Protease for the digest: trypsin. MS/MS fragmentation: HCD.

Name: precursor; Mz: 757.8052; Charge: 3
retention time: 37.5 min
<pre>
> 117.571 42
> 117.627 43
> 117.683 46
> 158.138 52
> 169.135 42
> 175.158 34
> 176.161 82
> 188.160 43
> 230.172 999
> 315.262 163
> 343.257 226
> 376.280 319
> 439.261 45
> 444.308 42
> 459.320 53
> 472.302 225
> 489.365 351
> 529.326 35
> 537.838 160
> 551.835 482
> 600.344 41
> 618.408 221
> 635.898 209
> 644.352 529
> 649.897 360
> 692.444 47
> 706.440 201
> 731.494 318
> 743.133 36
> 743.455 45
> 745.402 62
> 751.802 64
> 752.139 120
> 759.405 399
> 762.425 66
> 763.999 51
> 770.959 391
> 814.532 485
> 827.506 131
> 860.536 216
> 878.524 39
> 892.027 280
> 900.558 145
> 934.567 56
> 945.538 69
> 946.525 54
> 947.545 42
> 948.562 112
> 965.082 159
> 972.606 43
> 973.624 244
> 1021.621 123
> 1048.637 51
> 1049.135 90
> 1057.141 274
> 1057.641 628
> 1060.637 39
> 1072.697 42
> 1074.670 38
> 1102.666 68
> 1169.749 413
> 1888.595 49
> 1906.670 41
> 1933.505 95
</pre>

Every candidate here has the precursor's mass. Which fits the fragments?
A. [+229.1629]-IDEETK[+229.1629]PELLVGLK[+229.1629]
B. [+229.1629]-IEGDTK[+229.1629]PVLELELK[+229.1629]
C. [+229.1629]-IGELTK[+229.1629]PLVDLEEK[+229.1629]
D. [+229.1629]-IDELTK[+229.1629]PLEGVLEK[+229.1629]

Final answer: B, [+229.1629]-IEGDTK[+229.1629]PVLELELK[+229.1629]. Count of matched b and y ions: 6 for A, 24 for B, 6 for C and 6 for D.

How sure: 0.99
Fragment matches:
376.280	y1
489.365	y2
618.408	y3
731.494	y4
860.536	y5
973.624	y6
1072.697	y7
1169.749	y8
814.532	y10++
900.558	y12++
965.082	y13++
343.257	b1
472.302	b2
529.326	b3
644.352	b4
745.402	b5
1102.666	b6
551.835	b6++
649.897	b8++
706.440	b9++
770.959	b10++
827.506	b11++
892.027	b12++
948.562	b13++
315.262	a1
444.308	a2
1074.670	a6
751.802	precursor-H2O+++
752.139	precursor-NH3+++
439.261	int(PVLE)
459.320	int(TK[+229.1629])
230.172	tag ion